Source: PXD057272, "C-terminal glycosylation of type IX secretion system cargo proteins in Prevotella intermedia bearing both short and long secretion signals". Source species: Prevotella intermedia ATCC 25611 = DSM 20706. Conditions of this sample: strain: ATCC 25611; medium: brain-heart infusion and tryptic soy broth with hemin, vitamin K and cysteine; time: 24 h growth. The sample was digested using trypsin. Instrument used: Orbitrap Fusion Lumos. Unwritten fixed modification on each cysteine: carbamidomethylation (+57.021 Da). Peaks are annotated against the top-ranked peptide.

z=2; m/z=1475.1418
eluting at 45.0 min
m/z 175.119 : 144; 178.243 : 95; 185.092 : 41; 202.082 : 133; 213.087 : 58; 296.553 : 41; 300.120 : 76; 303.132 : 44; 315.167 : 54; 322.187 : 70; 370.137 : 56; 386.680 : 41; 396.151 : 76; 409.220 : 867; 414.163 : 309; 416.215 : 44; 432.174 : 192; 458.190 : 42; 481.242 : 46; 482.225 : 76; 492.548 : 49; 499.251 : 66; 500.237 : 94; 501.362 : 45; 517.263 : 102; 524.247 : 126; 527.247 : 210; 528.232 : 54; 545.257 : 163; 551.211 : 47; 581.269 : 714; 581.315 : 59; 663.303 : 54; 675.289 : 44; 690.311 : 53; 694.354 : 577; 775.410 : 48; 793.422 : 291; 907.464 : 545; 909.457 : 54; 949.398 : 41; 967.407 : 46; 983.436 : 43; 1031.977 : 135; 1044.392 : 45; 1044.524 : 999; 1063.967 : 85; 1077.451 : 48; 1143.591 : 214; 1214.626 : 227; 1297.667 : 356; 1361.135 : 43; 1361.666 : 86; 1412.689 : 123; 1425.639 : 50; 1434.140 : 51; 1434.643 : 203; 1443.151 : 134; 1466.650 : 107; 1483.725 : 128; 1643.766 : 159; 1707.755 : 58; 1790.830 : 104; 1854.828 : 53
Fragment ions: y9 1044.524; y3 409.220; y5 581.269; y6 694.354; y8 907.464; y12-CH4SO 1297.667; b4-H2O 414.163; y7 793.422; y11 1214.626; y10 1143.591; b5-H2O 527.247; b4 432.174; b5 545.257; y15-CH4SO 1643.766; y1 175.119; y19-CH4SO^2 1031.977; precursor-CH4SO^2 1443.151; internal SN 202.082; y14-CH4SO 1483.725; y4 524.247; y13-CH4SO 1412.689; y16-CH4SO 1790.830; a5 517.263; y12 1361.666; y19^2 1063.967; b3-H2O 300.120; y2 322.187; b2-H2O 213.087; y15 1707.755; b5-NH3 528.232; internal SNI 315.167; b6-H2O 690.311; y16 1854.828; b10-H2O 1077.451; y7-H2O 775.410; b9 967.407; internal TSN 303.132; internal TSNI 416.215; y17-NH3^2 983.436; b9-H2O 949.398
Potential peptides:
* ETSNIYDGSQFCADM(+15.99)AVHNVIGDSFR 99%
PTMs: oxidation on M15; Molecular formula: C124H185N35O45S2; Theoretical neutral mass: 2948.2705 Da; Error: -0.5 ppm; Matched intensity: 84%; Cleavages seen: 18 of 25; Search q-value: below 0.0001; Protein: Urocanate hydratase (hutU, A0A2A6EE48); Location: 548-573; Protein's organism: Prevotella intermedia; Measured neutral mass: 2948.269 Da; Order taken from the database: E1-N4, Y6-D7, G8-S9, C12-D14